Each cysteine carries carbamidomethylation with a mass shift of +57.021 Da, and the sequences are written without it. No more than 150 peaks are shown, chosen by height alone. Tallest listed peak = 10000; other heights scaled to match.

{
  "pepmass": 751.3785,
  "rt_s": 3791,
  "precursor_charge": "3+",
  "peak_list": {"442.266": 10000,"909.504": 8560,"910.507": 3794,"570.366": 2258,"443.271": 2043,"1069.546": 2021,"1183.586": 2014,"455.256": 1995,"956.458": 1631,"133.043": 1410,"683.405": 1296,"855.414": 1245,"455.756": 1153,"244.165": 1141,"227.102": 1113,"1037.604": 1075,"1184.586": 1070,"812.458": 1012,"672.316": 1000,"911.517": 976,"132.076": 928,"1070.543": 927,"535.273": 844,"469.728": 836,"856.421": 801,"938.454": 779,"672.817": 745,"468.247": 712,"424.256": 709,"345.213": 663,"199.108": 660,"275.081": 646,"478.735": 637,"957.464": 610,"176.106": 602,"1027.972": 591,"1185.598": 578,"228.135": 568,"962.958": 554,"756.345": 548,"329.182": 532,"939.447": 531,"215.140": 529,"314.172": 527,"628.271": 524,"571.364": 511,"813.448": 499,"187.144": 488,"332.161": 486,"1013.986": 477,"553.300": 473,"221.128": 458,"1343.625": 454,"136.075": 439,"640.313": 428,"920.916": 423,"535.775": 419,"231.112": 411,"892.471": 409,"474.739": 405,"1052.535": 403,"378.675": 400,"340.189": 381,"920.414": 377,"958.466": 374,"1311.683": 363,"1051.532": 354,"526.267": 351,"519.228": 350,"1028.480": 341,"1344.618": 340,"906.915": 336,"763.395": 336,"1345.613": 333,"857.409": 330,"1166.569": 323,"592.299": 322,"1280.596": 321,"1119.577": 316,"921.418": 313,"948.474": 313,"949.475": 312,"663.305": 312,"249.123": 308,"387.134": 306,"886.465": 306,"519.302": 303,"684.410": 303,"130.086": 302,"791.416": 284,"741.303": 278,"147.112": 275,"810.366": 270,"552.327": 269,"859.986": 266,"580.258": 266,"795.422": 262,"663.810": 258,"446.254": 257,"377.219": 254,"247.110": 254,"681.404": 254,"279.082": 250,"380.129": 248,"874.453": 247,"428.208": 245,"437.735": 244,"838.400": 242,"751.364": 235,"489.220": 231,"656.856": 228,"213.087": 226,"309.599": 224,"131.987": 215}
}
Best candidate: KFTTM[Oxidation]MVTLNCPELQPPTK
Assignment confidence: more likely than not
Not ruled out: KFTTMM[Oxidation]VTLNCPELQPPTK (less likely)
Measured neutral mass: 2251.114 Da
Fragment assignments (best match): 147.112: y1; 345.213: y3; 442.266: y4; 683.405: y6; 812.458: y7; 909.504: y8; 455.256: y8^2; 938.454: y16^2; 377.219: b3; 756.345: b6; 378.675: b6^2; 855.414: b7; 428.208: b7^2; 956.458: b8; 478.735: b8^2; 1069.546: b9; 535.273: b9^2; 1183.586: b10; 592.299: b10^2; 1343.625: b11; 672.316: b11^2; 130.086: y1-NH3; 424.256: y4-H2O; 553.300: y5-NH3; 795.422: y7-NH3; 892.471: y8-NH3; 446.254: y8-H2O^2; 640.313: y11-NH3^2; 791.416: b7-CH4SO; 838.400: b7-NH3; 469.728: b8-H2O^2; 1051.532: b9-H2O; 1052.535: b9-NH3; 526.267: b9-H2O^2; 1166.569: b10-NH3; 663.305: b11-H2O^2; 187.144: int TL-CO; 199.108: int PT; 215.140: int TL; 221.128: int FT-CO; 227.102: int PE; 228.135: int LN; 231.112: int FT-H2O; 249.123: int FT; 275.081: int NC; 279.082: int M[Oxidation]M; 329.182: int TLN; 332.161: int MVT; 340.189: int PEL; 380.129: int TM[Oxidation]M; 387.134: int CPE; 468.247: int PELQ; 133.043: C(cam) immonium; 443.271: y4 iso1; 455.756: y8^2 iso1; 535.775: b9^2 iso1; 663.810: b11-H2O^2 iso1; 672.817: b11^2 iso1; 684.410: y6 iso1; 856.421: b7 iso1; 910.507: y8 iso1; 911.517: y8 iso2; 957.464: b8 iso1; 958.466: b8 iso2; 1070.543: b9 iso1; 1184.586: b10 iso1; 1185.598: b10 iso2; 1344.618: b11 iso1; 1345.613: b11 iso2

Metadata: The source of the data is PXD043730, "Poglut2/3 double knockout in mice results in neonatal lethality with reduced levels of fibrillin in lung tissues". Source organism: Mus musculus. The peptides result from digestion with trypsin. The peptide ions were fragmented by HCD; the mass spectrometer was Q Exactive.